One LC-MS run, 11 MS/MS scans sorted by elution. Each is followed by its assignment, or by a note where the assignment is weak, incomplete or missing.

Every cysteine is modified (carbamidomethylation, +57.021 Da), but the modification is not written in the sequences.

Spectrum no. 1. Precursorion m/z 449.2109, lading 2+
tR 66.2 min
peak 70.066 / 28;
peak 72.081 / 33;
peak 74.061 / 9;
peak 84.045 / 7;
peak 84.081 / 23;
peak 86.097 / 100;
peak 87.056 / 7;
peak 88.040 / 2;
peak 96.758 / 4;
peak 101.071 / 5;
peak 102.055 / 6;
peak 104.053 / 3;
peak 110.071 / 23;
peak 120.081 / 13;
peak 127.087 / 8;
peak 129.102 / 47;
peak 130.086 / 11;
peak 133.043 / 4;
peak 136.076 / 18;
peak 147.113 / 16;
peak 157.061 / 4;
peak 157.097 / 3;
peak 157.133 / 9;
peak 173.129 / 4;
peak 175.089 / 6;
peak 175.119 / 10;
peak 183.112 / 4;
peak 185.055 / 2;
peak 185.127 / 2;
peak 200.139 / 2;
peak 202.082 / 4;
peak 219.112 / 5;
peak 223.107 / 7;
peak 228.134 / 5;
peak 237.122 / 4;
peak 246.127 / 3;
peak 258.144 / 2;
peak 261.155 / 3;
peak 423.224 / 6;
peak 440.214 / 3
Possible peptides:
1) SNCIFEK - 70%
Fragment annotation:
peak 70.066 / 28 [unknown];
peak 72.081 / 33 [unknown];
peak 74.061 / 9 [unknown];
peak 84.045 / 7 [imm(E-18)];
peak 84.081 / 23 [imm(K-17)];
peak 86.097 / 100 [imm(L/I)];
peak 87.056 / 7 [imm(N)];
peak 88.040 / 2 [unknown];
peak 96.758 / 4 [unknown];
peak 101.071 / 5 [unknown];
peak 102.055 / 6 [imm(E)];
peak 104.053 / 3 [unknown];
peak 110.071 / 23 [unknown];
peak 120.081 / 13 [imm(F)];
peak 127.087 / 8 [unknown];
peak 129.102 / 47 [y1-18];
peak 130.086 / 11 [y1-17];
peak 133.043 / 4 [imm(C(cam))];
peak 136.076 / 18 [unknown];
peak 147.113 / 16 [y1];
peak 157.061 / 4 [unknown];
peak 157.097 / 3 [unknown];
peak 157.133 / 9 [unknown];
peak 173.129 / 4 [unknown];
peak 175.089 / 6 [unknown];
peak 175.119 / 10 [unknown];
peak 183.112 / 4 [unknown];
peak 185.055 / 2 [b2-17];
peak 185.127 / 2 [unknown];
peak 200.139 / 2 [unknown];
peak 202.082 / 4 [b2];
peak 219.112 / 5 [unknown];
peak 223.107 / 7 [unknown];
peak 228.134 / 5 [unknown];
peak 237.122 / 4 [unknown];
peak 246.127 / 3 [unknown];
peak 258.144 / 2 [y2-18];
peak 261.155 / 3 [unknown];
peak 423.224 / 6 [y3];
peak 440.214 / 3 [unknown]

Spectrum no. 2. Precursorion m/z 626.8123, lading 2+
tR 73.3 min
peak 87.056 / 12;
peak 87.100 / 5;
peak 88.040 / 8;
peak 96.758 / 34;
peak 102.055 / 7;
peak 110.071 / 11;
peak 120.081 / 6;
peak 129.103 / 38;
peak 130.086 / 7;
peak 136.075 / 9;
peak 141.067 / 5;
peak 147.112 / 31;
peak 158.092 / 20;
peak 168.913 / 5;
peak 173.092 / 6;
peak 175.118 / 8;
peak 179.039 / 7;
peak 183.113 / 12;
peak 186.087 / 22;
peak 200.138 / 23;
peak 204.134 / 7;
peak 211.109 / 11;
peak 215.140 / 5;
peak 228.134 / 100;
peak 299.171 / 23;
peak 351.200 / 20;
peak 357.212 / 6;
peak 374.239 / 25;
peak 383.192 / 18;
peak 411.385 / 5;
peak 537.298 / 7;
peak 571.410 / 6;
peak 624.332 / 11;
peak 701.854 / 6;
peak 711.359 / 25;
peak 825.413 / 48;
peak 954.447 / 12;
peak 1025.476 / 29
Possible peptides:
1) INAENSSYNLK - 99%
Cleavages seen: 8 of 10
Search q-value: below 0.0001
Protein match: Dynamin N-terminal domain-containing protein (TRIADDRAFT_18756, B3RJK8)
Fragment annotation:
peak 87.056 / 12 [imm(N)];
peak 87.100 / 5 [unknown];
peak 88.040 / 8 [unknown];
peak 96.758 / 34 [unknown];
peak 102.055 / 7 [imm(E)];
peak 110.071 / 11 [unknown];
peak 120.081 / 6 [unknown];
peak 129.103 / 38 [y1-18];
peak 130.086 / 7 [y1-17];
peak 136.075 / 9 [imm(Y)];
peak 141.067 / 5 [unknown];
peak 147.112 / 31 [y1];
peak 158.092 / 20 [internal NA-28];
peak 168.913 / 5 [unknown];
peak 173.092 / 6 [unknown];
peak 175.118 / 8 [unknown];
peak 179.039 / 7 [unknown];
peak 183.113 / 12 [unknown];
peak 186.087 / 22 [internal NA];
peak 200.138 / 23 [a2];
peak 204.134 / 7 [unknown];
peak 211.109 / 11 [b2-17];
peak 215.140 / 5 [unknown];
peak 228.134 / 100 [b2];
peak 299.171 / 23 [b3];
peak 351.200 / 20 [unknown];
peak 357.212 / 6 [y3-17];
peak 374.239 / 25 [y3];
peak 383.192 / 18 [unknown];
peak 411.385 / 5 [unknown];
peak 537.298 / 7 [y4];
peak 571.410 / 6 [unknown];
peak 624.332 / 11 [y5];
peak 701.854 / 6 [unknown];
peak 711.359 / 25 [y6];
peak 825.413 / 48 [y7];
peak 954.447 / 12 [y8];
peak 1025.476 / 29 [y9]

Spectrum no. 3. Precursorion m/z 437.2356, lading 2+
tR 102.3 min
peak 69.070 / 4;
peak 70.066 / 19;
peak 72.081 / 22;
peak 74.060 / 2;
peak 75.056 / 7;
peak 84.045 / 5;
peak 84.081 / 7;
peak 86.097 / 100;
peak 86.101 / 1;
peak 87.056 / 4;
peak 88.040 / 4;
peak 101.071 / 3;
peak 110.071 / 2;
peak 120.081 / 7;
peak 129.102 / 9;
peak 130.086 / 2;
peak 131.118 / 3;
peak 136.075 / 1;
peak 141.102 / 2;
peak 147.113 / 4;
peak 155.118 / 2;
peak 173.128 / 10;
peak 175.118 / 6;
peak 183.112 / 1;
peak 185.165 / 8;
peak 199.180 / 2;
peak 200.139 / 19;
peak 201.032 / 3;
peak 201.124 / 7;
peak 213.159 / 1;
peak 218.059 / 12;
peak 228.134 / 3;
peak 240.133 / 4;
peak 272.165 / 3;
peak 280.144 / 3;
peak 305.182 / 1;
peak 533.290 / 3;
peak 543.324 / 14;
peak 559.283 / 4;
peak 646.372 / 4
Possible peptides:
1) GCLPTIGR - 85%
Cleavages seen: 3 of 7
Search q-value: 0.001
Protein match: Mitochondrial 2-oxoglutarate/malate carrier protein (TRIADDRAFT_50388, B3RZ64)
Fragment annotation:
peak 69.070 / 4 [unknown];
peak 70.066 / 19 [imm(P)];
peak 72.081 / 22 [unknown];
peak 74.060 / 2 [imm(T)];
peak 75.056 / 7 [unknown];
peak 84.045 / 5 [unknown];
peak 84.081 / 7 [unknown];
peak 86.097 / 100 [imm(L/I)];
peak 86.101 / 1 [unknown];
peak 87.056 / 4 [unknown];
peak 88.040 / 4 [unknown];
peak 101.071 / 3 [unknown];
peak 110.071 / 2 [unknown];
peak 120.081 / 7 [unknown];
peak 129.102 / 9 [unknown];
peak 130.086 / 2 [unknown];
peak 131.118 / 3 [unknown];
peak 136.075 / 1 [unknown];
peak 141.102 / 2 [unknown];
peak 147.113 / 4 [unknown];
peak 155.118 / 2 [unknown];
peak 173.128 / 10 [unknown];
peak 175.118 / 6 [y1];
peak 183.112 / 1 [unknown];
peak 185.165 / 8 [unknown];
peak 199.180 / 2 [unknown];
peak 200.139 / 19 [unknown];
peak 201.032 / 3 [unknown];
peak 201.124 / 7 [unknown];
peak 213.159 / 1 [unknown];
peak 218.059 / 12 [b2];
peak 228.134 / 3 [unknown];
peak 240.133 / 4 [unknown];
peak 272.165 / 3 [y5^2];
peak 280.144 / 3 [unknown];
peak 305.182 / 1 [unknown];
peak 533.290 / 3 [unknown];
peak 543.324 / 14 [y5];
peak 559.283 / 4 [unknown];
peak 646.372 / 4 [unknown]

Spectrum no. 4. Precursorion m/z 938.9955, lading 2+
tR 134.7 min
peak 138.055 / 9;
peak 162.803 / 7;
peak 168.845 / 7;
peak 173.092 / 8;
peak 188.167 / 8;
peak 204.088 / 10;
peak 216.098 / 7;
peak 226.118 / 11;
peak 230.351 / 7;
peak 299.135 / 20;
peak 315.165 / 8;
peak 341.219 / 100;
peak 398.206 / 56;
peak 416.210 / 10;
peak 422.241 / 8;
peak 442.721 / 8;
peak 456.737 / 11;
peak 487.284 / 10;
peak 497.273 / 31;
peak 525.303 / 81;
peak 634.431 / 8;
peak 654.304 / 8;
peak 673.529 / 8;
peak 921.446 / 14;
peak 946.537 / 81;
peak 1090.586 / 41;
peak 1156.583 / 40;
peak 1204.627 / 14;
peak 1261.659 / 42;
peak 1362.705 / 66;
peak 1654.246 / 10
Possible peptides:
1) VSGATVTGNGSPAGPVPSPPK - 90%
Cleavages seen: 9 of 20
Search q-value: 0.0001
Protein match: Axonemal dynein light chain p33 (TRIADDRAFT_27491, B3S206)
Fragment annotation:
peak 138.055 / 9 [unknown];
peak 162.803 / 7 [unknown];
peak 168.845 / 7 [unknown];
peak 173.092 / 8 [internal AT];
peak 188.167 / 8 [unknown];
peak 204.088 / 10 [unknown];
peak 216.098 / 7 [internal SGA];
peak 226.118 / 11 [b3-18];
peak 230.351 / 7 [unknown];
peak 299.135 / 20 [unknown];
peak 315.165 / 8 [b4];
peak 341.219 / 100 [y3];
peak 398.206 / 56 [b5-18];
peak 416.210 / 10 [b5];
peak 422.241 / 8 [internal PAGPV];
peak 442.721 / 8 [unknown];
peak 456.737 / 11 [unknown];
peak 487.284 / 10 [unknown];
peak 497.273 / 31 [b6-18];
peak 525.303 / 81 [y5];
peak 634.431 / 8 [unknown];
peak 654.304 / 8 [unknown];
peak 673.529 / 8 [unknown];
peak 921.446 / 14 [unknown];
peak 946.537 / 81 [y10];
peak 1090.586 / 41 [y12];
peak 1156.583 / 40 [unknown];
peak 1204.627 / 14 [y13];
peak 1261.659 / 42 [y14];
peak 1362.705 / 66 [y15];
peak 1654.246 / 10 [unknown]

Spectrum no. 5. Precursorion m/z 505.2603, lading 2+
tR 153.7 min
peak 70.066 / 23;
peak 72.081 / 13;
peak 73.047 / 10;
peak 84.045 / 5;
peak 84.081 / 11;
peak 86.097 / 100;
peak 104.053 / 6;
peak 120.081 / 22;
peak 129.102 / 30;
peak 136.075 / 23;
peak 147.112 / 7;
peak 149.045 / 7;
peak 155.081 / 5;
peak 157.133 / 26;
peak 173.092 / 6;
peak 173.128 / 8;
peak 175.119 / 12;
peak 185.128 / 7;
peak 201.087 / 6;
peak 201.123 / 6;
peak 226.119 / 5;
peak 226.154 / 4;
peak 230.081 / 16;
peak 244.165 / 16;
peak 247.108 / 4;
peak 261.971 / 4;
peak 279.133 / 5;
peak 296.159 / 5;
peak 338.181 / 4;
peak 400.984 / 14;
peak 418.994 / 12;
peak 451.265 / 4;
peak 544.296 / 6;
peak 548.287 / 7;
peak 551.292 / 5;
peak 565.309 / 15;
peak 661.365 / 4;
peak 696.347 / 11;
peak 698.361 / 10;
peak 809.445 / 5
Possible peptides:
1) EALMNLYR - 99%
Cleavages seen: 6 of 7
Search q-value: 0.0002
Protein match: V-type proton ATPase subunit C (TRIADDRAFT_19844, B3RKI5)
Fragment annotation:
peak 70.066 / 23 [unknown];
peak 72.081 / 13 [unknown];
peak 73.047 / 10 [unknown];
peak 84.045 / 5 [imm(E-18)];
peak 84.081 / 11 [unknown];
peak 86.097 / 100 [imm(L/I)];
peak 104.053 / 6 [imm(M)];
peak 120.081 / 22 [unknown];
peak 129.102 / 30 [unknown];
peak 136.075 / 23 [imm(Y)];
peak 147.112 / 7 [unknown];
peak 149.045 / 7 [unknown];
peak 155.081 / 5 [unknown];
peak 157.133 / 26 [internal AL-28];
peak 173.092 / 6 [a2];
peak 173.128 / 8 [unknown];
peak 175.119 / 12 [y1];
peak 185.128 / 7 [internal AL];
peak 201.087 / 6 [b2];
peak 201.123 / 6 [unknown];
peak 226.119 / 5 [unknown];
peak 226.154 / 4 [unknown];
peak 230.081 / 16 [unknown];
peak 244.165 / 16 [unknown];
peak 247.108 / 4 [unknown];
peak 261.971 / 4 [unknown];
peak 279.133 / 5 [unknown];
peak 296.159 / 5 [b3-18];
peak 338.181 / 4 [y2];
peak 400.984 / 14 [unknown];
peak 418.994 / 12 [unknown];
peak 451.265 / 4 [y3];
peak 544.296 / 6 [unknown];
peak 548.287 / 7 [y4-17];
peak 551.292 / 5 [unknown];
peak 565.309 / 15 [y4];
peak 661.365 / 4 [unknown];
peak 696.347 / 11 [y5];
peak 698.361 / 10 [unknown];
peak 809.445 / 5 [unknown]

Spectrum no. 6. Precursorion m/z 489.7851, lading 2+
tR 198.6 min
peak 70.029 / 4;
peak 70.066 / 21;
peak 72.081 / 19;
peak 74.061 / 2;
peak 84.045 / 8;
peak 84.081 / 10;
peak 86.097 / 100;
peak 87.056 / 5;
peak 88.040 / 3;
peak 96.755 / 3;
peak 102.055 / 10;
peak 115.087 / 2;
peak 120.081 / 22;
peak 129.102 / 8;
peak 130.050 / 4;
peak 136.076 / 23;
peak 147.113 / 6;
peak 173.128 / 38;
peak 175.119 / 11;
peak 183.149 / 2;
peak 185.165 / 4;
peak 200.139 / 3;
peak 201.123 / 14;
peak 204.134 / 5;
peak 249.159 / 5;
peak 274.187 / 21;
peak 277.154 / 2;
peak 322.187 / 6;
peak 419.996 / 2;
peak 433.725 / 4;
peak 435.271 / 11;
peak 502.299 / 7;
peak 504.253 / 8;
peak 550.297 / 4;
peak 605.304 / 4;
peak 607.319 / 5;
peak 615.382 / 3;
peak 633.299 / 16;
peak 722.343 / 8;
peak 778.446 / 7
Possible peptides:
1) SIYLIDVR - 99%
Cleavages seen: 5 of 7
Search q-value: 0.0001
Protein match: Rhodanese domain-containing protein (TRIADDRAFT_17427, B3S5G9)
Fragment annotation:
peak 70.029 / 4 [unknown];
peak 70.066 / 21 [unknown];
peak 72.081 / 19 [imm(V)];
peak 74.061 / 2 [unknown];
peak 84.045 / 8 [unknown];
peak 84.081 / 10 [unknown];
peak 86.097 / 100 [imm(L/I)];
peak 87.056 / 5 [unknown];
peak 88.040 / 3 [imm(D)];
peak 96.755 / 3 [unknown];
peak 102.055 / 10 [unknown];
peak 115.087 / 2 [unknown];
peak 120.081 / 22 [unknown];
peak 129.102 / 8 [unknown];
peak 130.050 / 4 [unknown];
peak 136.076 / 23 [imm(Y)];
peak 147.113 / 6 [unknown];
peak 173.128 / 38 [a2];
peak 175.119 / 11 [y1];
peak 183.149 / 2 [unknown];
peak 185.165 / 4 [unknown];
peak 200.139 / 3 [unknown];
peak 201.123 / 14 [b2];
peak 204.134 / 5 [unknown];
peak 249.159 / 5 [internal IY-28];
peak 274.187 / 21 [y2];
peak 277.154 / 2 [internal IY];
peak 322.187 / 6 [unknown];
peak 419.996 / 2 [unknown];
peak 433.725 / 4 [unknown];
peak 435.271 / 11 [unknown];
peak 502.299 / 7 [y4];
peak 504.253 / 8 [unknown];
peak 550.297 / 4 [unknown];
peak 605.304 / 4 [unknown];
peak 607.319 / 5 [unknown];
peak 615.382 / 3 [y5];
peak 633.299 / 16 [unknown];
peak 722.343 / 8 [unknown];
peak 778.446 / 7 [y6]

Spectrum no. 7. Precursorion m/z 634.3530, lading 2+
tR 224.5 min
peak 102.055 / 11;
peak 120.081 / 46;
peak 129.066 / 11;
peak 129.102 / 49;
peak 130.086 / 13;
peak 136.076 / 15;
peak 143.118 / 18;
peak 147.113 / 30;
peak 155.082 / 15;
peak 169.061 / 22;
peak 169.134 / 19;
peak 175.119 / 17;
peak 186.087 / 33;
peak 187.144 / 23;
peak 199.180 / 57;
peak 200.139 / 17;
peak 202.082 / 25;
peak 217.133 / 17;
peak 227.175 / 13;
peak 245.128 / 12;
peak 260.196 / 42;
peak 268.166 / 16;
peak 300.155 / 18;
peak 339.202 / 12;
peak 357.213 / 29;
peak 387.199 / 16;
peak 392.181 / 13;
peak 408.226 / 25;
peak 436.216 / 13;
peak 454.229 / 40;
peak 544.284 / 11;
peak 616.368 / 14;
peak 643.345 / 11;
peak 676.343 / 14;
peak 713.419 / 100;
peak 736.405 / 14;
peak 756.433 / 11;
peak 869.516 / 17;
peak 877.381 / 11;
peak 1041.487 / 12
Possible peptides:
1) QPIDIIEGLNR - 90%
Cleavages seen: 3 of 10
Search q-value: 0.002
Protein match: Succinate--CoA ligase [ADP-forming] subunit beta, mitochondrial (TRIADDRAFT_25488, B3RWF5)
Fragment annotation:
peak 102.055 / 11 [imm(E)];
peak 120.081 / 46 [unknown];
peak 129.066 / 11 [unknown];
peak 129.102 / 49 [unknown];
peak 130.086 / 13 [unknown];
peak 136.076 / 15 [unknown];
peak 143.118 / 18 [unknown];
peak 147.113 / 30 [unknown];
peak 155.082 / 15 [unknown];
peak 169.061 / 22 [unknown];
peak 169.134 / 19 [unknown];
peak 175.119 / 17 [y1];
peak 186.087 / 33 [unknown];
peak 187.144 / 23 [unknown];
peak 199.180 / 57 [unknown];
peak 200.139 / 17 [unknown];
peak 202.082 / 25 [unknown];
peak 217.133 / 17 [unknown];
peak 227.175 / 13 [unknown];
peak 245.128 / 12 [unknown];
peak 260.196 / 42 [unknown];
peak 268.166 / 16 [unknown];
peak 300.155 / 18 [unknown];
peak 339.202 / 12 [b3];
peak 357.213 / 29 [unknown];
peak 387.199 / 16 [unknown];
peak 392.181 / 13 [unknown];
peak 408.226 / 25 [unknown];
peak 436.216 / 13 [b4-18];
peak 454.229 / 40 [b4];
peak 544.284 / 11 [unknown];
peak 616.368 / 14 [unknown];
peak 643.345 / 11 [unknown];
peak 676.343 / 14 [unknown];
peak 713.419 / 100 [unknown];
peak 736.405 / 14 [unknown];
peak 756.433 / 11 [unknown];
peak 869.516 / 17 [unknown];
peak 877.381 / 11 [unknown];
peak 1041.487 / 12 [unknown]

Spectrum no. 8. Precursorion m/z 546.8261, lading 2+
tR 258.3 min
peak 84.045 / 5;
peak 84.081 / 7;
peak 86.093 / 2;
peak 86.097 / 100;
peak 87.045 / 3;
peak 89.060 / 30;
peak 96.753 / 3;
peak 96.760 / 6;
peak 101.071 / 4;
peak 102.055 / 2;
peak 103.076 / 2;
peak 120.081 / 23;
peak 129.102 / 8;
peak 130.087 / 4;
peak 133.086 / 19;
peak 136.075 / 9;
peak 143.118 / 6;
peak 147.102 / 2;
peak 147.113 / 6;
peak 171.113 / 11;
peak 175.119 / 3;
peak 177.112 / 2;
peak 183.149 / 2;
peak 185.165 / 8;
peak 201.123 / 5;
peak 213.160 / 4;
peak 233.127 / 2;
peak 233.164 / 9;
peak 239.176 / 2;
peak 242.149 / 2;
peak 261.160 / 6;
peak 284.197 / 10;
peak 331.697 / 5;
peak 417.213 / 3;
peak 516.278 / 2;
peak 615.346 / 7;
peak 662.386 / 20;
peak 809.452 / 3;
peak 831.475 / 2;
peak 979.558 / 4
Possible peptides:
1) IGLFPATFVK - 99%
Cleavages seen: 5 of 9
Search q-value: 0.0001
Protein match: SH3 domain-containing protein (TRIADDRAFT_56499, B3RYB4)
Fragment annotation:
peak 84.045 / 5 [unknown];
peak 84.081 / 7 [imm(K-17)];
peak 86.093 / 2 [unknown];
peak 86.097 / 100 [imm(L/I)];
peak 87.045 / 3 [unknown];
peak 89.060 / 30 [unknown];
peak 96.753 / 3 [unknown];
peak 96.760 / 6 [unknown];
peak 101.071 / 4 [unknown];
peak 102.055 / 2 [unknown];
peak 103.076 / 2 [unknown];
peak 120.081 / 23 [imm(F)];
peak 129.102 / 8 [y1-18];
peak 130.087 / 4 [y1-17];
peak 133.086 / 19 [unknown];
peak 136.075 / 9 [unknown];
peak 143.118 / 6 [a2];
peak 147.102 / 2 [unknown];
peak 147.113 / 6 [y1];
peak 171.113 / 11 [b2];
peak 175.119 / 3 [unknown];
peak 177.112 / 2 [unknown];
peak 183.149 / 2 [unknown];
peak 185.165 / 8 [unknown];
peak 201.123 / 5 [unknown];
peak 213.160 / 4 [unknown];
peak 233.127 / 2 [unknown];
peak 233.164 / 9 [internal LF-28];
peak 239.176 / 2 [unknown];
peak 242.149 / 2 [unknown];
peak 261.160 / 6 [internal LF];
peak 284.197 / 10 [b3];
peak 331.697 / 5 [y6^2];
peak 417.213 / 3 [internal FPAT];
peak 516.278 / 2 [internal PATFV];
peak 615.346 / 7 [unknown];
peak 662.386 / 20 [y6];
peak 809.452 / 3 [y7];
peak 831.475 / 2 [unknown];
peak 979.558 / 4 [y9]

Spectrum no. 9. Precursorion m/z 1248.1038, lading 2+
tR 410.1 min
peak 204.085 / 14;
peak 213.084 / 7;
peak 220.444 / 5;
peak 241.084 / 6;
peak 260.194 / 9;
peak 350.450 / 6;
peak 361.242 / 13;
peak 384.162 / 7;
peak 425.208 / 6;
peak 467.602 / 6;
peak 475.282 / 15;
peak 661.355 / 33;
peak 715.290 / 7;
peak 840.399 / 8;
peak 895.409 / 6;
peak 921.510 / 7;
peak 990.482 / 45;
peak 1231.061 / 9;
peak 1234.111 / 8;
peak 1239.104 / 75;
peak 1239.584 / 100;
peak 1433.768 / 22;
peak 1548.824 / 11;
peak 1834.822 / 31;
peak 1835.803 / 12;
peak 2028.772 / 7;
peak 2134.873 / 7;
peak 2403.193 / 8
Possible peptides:
1) ETLGDNTTDDQLRDFIWNTLK - 90%
Cleavages seen: 8 of 20
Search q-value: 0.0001
Protein match: Citrate synthase (TRIADDRAFT_54073, B3RR13)
Fragment annotation:
peak 204.085 / 14 [unknown];
peak 213.084 / 7 [b2-18];
peak 220.444 / 5 [unknown];
peak 241.084 / 6 [unknown];
peak 260.194 / 9 [y2];
peak 350.450 / 6 [unknown];
peak 361.242 / 13 [y3];
peak 384.162 / 7 [unknown];
peak 425.208 / 6 [unknown];
peak 467.602 / 6 [unknown];
peak 475.282 / 15 [y4];
peak 661.355 / 33 [y5];
peak 715.290 / 7 [unknown];
peak 840.399 / 8 [unknown];
peak 895.409 / 6 [unknown];
peak 921.510 / 7 [y7];
peak 990.482 / 45 [y16^2];
peak 1231.061 / 9 [unknown];
peak 1234.111 / 8 [unknown];
peak 1239.104 / 75 [precursor-18^2];
peak 1239.584 / 100 [precursor-17^2];
peak 1433.768 / 22 [y11];
peak 1548.824 / 11 [y12];
peak 1834.822 / 31 [b16];
peak 1835.803 / 12 [unknown];
peak 2028.772 / 7 [unknown];
peak 2134.873 / 7 [unknown];
peak 2403.193 / 8 [unknown]

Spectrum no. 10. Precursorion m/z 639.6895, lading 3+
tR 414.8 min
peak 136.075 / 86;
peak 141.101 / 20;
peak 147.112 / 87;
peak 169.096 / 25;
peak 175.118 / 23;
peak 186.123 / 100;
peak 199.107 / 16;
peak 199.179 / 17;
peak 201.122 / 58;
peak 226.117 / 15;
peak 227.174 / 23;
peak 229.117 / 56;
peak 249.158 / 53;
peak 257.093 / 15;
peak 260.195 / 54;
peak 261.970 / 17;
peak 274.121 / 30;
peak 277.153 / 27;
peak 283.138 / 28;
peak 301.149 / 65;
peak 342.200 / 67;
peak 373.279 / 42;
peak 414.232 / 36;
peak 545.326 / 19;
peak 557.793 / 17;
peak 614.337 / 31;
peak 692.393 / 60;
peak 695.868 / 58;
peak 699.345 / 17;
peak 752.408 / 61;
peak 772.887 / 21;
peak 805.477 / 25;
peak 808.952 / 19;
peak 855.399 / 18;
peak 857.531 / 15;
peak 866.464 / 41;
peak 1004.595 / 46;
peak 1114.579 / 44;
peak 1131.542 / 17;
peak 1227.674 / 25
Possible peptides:
1) GKDILYLGDHIFGDILK - 99%
Cleavages seen: 12 of 16
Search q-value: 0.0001
Protein match: Cytosolic purine 5'-nucleotidase (TRIADDRAFT_64353, B3SB65)
Fragment annotation:
peak 136.075 / 86 [imm(Y)];
peak 141.101 / 20 [unknown];
peak 147.112 / 87 [y1];
peak 169.096 / 25 [b2-17];
peak 175.118 / 23 [unknown];
peak 186.123 / 100 [b2];
peak 199.107 / 16 [b4-17^2];
peak 199.179 / 17 [internal IL-28];
peak 201.122 / 58 [internal DI-28];
peak 226.117 / 15 [unknown];
peak 227.174 / 23 [internal IL];
peak 229.117 / 56 [internal DI];
peak 249.158 / 53 [internal LY-28];
peak 257.093 / 15 [unknown];
peak 260.195 / 54 [y2];
peak 261.970 / 17 [unknown];
peak 274.121 / 30 [unknown];
peak 277.153 / 27 [internal LY];
peak 283.138 / 28 [b3-18];
peak 301.149 / 65 [b3];
peak 342.200 / 67 [internal DIL];
peak 373.279 / 42 [y3];
peak 414.232 / 36 [b4];
peak 545.326 / 19 [y5];
peak 557.793 / 17 [y10^2];
peak 614.337 / 31 [y11^2];
peak 692.393 / 60 [y6];
peak 695.868 / 58 [y12^2];
peak 699.345 / 17 [unknown];
peak 752.408 / 61 [y13^2];
peak 772.887 / 21 [b14^2];
peak 805.477 / 25 [y7];
peak 808.952 / 19 [y14^2];
peak 855.399 / 18 [unknown];
peak 857.531 / 15 [unknown];
peak 866.464 / 41 [y15^2];
peak 1004.595 / 46 [unknown];
peak 1114.579 / 44 [y10];
peak 1131.542 / 17 [unknown];
peak 1227.674 / 25 [y11]

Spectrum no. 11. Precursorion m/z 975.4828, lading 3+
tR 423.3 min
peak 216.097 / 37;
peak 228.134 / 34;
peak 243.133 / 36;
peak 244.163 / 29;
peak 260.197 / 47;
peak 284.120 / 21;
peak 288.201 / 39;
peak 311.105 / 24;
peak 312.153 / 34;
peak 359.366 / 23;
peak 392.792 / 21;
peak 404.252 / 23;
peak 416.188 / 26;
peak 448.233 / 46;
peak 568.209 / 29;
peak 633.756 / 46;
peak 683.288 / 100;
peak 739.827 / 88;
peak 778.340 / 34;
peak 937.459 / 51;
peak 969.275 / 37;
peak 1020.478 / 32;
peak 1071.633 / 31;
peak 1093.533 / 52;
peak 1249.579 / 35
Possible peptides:
1) YM[+15.9949]QEPLLELSQLLTSDDEEILCLR - 90%
Cleavages seen: 7 of 23
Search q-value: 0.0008
Protein match: Suppressor of Ty 6 homolog (TRIADDRAFT_59208, B3S561)
Fragment annotation:
peak 216.097 / 37 [unknown];
peak 228.134 / 34 [unknown];
peak 243.133 / 36 [unknown];
peak 244.163 / 29 [unknown];
peak 260.197 / 47 [unknown];
peak 284.120 / 21 [unknown];
peak 288.201 / 39 [y2];
peak 311.105 / 24 [b2];
peak 312.153 / 34 [unknown];
peak 359.366 / 23 [unknown];
peak 392.792 / 21 [unknown];
peak 404.252 / 23 [unknown];
peak 416.188 / 26 [unknown];
peak 448.233 / 46 [y3];
peak 568.209 / 29 [b4];
peak 633.756 / 46 [unknown];
peak 683.288 / 100 [unknown];
peak 739.827 / 88 [unknown];
peak 778.340 / 34 [b6];
peak 937.459 / 51 [unknown];
peak 969.275 / 37 [unknown];
peak 1020.478 / 32 [b8];
peak 1071.633 / 31 [unknown];
peak 1093.533 / 52 [unknown];
peak 1249.579 / 35 [y10]

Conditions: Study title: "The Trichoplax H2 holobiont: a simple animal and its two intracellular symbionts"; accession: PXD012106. Organism: Trichoplax sp. H2. Conditions of this sample: material: whole animals. Proteins were digested with trypsin. Recorded with HCD fragmentation (instrument: Q Exactive).